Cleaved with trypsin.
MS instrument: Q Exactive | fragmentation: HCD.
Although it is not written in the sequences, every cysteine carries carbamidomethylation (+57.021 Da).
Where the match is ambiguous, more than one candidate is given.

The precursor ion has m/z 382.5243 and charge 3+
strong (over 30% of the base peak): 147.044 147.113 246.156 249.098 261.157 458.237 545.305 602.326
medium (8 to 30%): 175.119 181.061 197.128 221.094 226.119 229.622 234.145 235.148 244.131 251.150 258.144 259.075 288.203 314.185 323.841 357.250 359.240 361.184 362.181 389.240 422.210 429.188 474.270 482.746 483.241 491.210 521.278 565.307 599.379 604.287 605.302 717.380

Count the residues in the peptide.
Its length is 9 residues.

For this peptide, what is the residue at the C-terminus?
Lysine (K)

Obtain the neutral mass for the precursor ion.
Subtract 1.00728 from the m/z and multiply the result by 3: 1144.551 Da.

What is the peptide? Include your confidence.
YQHLLDDNK
Reliability: 99%

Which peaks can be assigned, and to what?
y1 (147.113); y2 (261.157); y4 (491.210); b3 (429.188); y5 (604.287); y8-NH3 2+ (483.241); y8-H2O 2+ (482.746); y6 (717.380); y2-NH3 (244.131)
Probably co-isolated: YGADALR/2 at m/z 383.20, with y1 (175.119); b2 (221.094); y2 (288.203); y3 (359.240); y4 (474.270); y5 (545.305); y6 (602.326)